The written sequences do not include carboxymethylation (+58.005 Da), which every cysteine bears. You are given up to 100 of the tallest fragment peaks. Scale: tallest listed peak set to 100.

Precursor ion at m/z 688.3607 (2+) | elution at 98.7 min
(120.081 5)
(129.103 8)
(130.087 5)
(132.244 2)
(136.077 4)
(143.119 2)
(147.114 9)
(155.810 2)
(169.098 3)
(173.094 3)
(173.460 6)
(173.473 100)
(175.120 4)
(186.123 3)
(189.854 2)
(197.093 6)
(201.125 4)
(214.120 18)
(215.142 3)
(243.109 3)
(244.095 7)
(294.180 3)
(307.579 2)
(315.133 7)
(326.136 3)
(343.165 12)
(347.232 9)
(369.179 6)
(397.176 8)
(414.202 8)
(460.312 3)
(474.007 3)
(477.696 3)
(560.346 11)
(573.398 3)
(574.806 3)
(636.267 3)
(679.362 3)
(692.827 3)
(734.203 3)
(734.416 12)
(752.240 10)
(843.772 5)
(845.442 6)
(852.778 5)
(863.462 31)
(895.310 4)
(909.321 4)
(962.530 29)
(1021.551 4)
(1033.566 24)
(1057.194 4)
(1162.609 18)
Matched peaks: y1-H2O = 129.103 | y1-NH3 = 130.087 | y1 = 147.114 | a2 = 186.123 | b2-NH3 = 197.093 | internal-LS = 201.125 | b2 = 214.120 | internal-NE = 244.095 | internal-NEA = 315.133 | b3-NH3 = 326.136 | b3 = 343.165 | y3 = 347.232 | b4-NH3 = 397.176 | b4 = 414.202 | y4 = 460.312 | y5 = 573.398 | p-H2O²⁺ = 679.362 | y6 = 734.416 | y7-H2O = 845.442 | y7 = 863.462 | y8 = 962.530 | y9 = 1033.566 | y10 = 1162.609
Shortlist:
* VNEAVECLLSLK (0.99)
PTMs: only the fixed ones | Chemical formula: C59H102N14O21S | Monoisotopic mass: 1374.7065 Da | Precursor mass error: +0.3 ppm | Explained intensity: 52% | Bonds covered: 9 of 11 | Measured neutral mass: 1374.707 Da

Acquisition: Sample: Sus scrofa. Vocal fold dECM made by NaCl lysis, nuclease and isopropanol washes, then cryomilling. Lysates run as a single stacking gel band, reduced with DTT, alkylated with iodoacetic acid, trypsin digested. Nano-LC C18 3 h gradient, Orbitrap Fusion, HCD top speed. The sample was digested using trypsin. MS used: Orbitrap Fusion.